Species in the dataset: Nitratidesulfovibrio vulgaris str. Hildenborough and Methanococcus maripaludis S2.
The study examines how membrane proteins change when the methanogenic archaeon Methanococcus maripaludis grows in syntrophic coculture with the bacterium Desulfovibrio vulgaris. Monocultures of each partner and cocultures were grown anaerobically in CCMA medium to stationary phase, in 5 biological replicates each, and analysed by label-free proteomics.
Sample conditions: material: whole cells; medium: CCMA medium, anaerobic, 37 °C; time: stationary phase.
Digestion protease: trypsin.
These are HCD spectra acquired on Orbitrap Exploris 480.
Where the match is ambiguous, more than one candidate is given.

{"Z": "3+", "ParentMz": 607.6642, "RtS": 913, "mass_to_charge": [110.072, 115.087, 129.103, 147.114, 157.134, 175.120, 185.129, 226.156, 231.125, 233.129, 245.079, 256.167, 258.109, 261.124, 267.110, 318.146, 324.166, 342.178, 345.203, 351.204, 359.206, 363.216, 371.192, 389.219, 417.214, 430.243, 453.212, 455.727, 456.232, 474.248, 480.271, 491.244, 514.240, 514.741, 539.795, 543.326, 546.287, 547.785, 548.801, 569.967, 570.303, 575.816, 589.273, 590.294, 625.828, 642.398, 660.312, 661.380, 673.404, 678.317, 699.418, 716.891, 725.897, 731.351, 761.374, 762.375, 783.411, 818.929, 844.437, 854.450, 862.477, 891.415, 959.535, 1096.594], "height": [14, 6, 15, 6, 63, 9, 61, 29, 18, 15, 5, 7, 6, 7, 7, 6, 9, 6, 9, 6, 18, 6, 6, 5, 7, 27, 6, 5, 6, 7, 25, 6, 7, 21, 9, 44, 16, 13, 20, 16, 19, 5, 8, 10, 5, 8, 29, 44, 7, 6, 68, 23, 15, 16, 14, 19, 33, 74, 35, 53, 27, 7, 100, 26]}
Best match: LAADEPKHPYGVIAPSR, 99%
PTMs: none
Formula: C82H129N23O24
Theoretical neutral mass: 1819.9581 Da
Precursor error: +7.0 ppm
Matched intensity: 78%
Backbone bonds with an ion: 14 of 16
Source protein: Anaerobic glycerol-3-phosphate dehydrogenase, B subunit, putative (DVU_1939, Q72AQ3)
Residues: 73-89
Order not shown by the fragments: P6-K7, P15-S16
Peak labels: 959.535: y9, 818.929: y15++, 699.418: y7, 157.134: a2, 185.129: b2, 854.450: y16++, 543.326: y5, 661.380: y12++, 844.437: b8-H2O, 783.411: y14++, 226.156: PK internal, 430.243: y4, 862.477: y8, 1096.594: y10, 480.271: y9++, 716.891: y13-H2O++, 548.801: y10++, 570.303: y16+++ isotope, 359.206: y3, 569.967: y16+++, 546.287: y15+++, 233.129: PY-CO internal, 725.897: y13++, 110.072: imm(H), 590.294: b11++, 539.795: y10-H2O++, 175.120: y1, 642.398: y6, 417.214: PYGV internal, 256.167: b3, 261.124: PY internal, 363.216: PKH internal, 371.192: b4, 258.109: AAD internal, 318.146: PYG internal, 342.178: y3-NH3, 245.079: DE internal